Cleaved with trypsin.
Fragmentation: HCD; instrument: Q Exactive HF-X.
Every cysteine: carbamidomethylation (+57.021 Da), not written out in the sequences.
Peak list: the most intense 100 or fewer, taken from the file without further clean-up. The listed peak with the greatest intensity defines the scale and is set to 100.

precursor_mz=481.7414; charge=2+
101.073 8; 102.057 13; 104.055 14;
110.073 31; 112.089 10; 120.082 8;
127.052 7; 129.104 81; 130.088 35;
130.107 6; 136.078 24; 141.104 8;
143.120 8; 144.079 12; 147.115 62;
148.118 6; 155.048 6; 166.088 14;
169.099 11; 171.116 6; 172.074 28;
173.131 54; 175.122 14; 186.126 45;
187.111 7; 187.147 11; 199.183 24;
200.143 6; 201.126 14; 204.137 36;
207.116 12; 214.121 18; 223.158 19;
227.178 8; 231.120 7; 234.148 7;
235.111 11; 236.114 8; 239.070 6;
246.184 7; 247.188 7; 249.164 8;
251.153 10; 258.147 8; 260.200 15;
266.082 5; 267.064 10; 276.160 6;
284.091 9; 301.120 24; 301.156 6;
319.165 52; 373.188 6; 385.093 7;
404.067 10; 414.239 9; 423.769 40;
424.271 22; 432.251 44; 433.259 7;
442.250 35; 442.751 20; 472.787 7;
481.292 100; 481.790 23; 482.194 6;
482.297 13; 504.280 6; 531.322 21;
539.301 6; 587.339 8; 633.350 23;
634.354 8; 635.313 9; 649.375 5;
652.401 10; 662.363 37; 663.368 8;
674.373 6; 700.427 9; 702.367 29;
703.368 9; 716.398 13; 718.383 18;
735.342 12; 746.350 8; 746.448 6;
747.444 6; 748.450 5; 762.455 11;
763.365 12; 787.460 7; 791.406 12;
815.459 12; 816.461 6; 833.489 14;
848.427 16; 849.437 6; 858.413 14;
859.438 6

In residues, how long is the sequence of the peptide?
Residues: 9.

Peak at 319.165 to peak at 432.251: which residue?
Peak-to-peak difference 113.086; matches leucine or isoleucine (L/I), residue mass 113.084.

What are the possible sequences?
NGEMVLN[+0.9840]GK
Chance of being right: 99%

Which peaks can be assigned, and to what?
y1 = 147.12, y2 = 204.14, y3 = 319.17, y4 = 432.25, y5 = 531.32, y6 = 662.36, y7 = 791.41, y8 = 848.43, b2 = 172.07, b3 = 301.12, y1-18 = 129.10, y1-17 = 130.09, y2-18 = 186.13, y2-17 = 187.11, y3-18 = 301.16, y4-18 = 414.24, b2-17 = 155.05, b3-17 = 284.09, a2 = 144.08, imm. E = 102.06, imm. M = 104.06, y1-18 isotope = 130.11, y1 isotope = 148.12, y6 isotope = 663.37, y8 isotope = 849.44

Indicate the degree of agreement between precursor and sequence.
Computed m/z 481.7342, giving +14.9 ppm error.

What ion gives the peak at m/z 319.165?
For m/z 319.165, the assignment is y3: the last 3 residues (NGK), charge 1+.

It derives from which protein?
ABC transporter ATP-binding protein (RAK27_06875, A0AAW9K7X0, Carnobacterium maltaromaticum), residues 204 to 212.